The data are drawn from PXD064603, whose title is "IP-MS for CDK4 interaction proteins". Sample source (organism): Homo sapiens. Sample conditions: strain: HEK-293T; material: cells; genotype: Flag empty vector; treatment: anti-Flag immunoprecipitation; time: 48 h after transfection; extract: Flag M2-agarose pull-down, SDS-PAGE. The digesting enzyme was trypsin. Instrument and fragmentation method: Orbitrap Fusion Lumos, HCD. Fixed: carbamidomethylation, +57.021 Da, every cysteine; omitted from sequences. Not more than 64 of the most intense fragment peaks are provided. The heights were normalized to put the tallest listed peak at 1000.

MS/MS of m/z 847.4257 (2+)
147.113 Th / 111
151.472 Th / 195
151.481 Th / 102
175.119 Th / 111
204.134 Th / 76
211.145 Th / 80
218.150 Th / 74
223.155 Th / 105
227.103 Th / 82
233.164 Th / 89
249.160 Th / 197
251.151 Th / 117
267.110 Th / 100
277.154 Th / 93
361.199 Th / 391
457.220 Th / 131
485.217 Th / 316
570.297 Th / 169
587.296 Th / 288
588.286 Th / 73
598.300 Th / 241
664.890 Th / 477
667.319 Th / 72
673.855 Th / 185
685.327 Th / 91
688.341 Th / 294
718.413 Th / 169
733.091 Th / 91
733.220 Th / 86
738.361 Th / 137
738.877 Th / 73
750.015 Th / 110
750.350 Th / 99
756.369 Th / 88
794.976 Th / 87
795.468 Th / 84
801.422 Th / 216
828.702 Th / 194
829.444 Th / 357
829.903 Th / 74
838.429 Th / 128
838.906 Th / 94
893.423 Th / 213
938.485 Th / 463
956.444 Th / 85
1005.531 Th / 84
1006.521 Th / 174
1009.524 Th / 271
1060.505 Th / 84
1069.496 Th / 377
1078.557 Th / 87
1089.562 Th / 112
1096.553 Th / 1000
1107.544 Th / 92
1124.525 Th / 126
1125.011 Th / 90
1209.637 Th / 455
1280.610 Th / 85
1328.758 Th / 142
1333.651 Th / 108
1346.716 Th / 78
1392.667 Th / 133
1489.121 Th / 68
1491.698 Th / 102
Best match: FAEHLSAHITPEWR
Match confidence: secure
Next best: -
Calculated monoisotopic mass: 1692.8372 Da; Precursor error: -0.2 ppm; Share of listed intensity explained: 58%; Precursor neutral mass: 1692.837 Da
Labelled peaks:
y9	1096.553
y7	938.485
y10	1209.637
y2	361.199
b4	485.217
y5	688.341
y4	587.296
y8	1009.524
b5	598.300
y6	801.422
b8	893.423
y11++	673.855
b9	1006.521
y12++	738.361
a4	457.220
p-H2O++	838.429
internal-HL	251.151
b10-H2O	1089.562
y1	175.119
b12	1333.651
internal-HL-CO	223.155
internal-EH	267.110
p-NH3++	838.906
b10	1107.544
b6	685.327
b7	756.369
y9-H2O	1078.557
internal-PE	227.103
y11	1346.716
b12++	667.319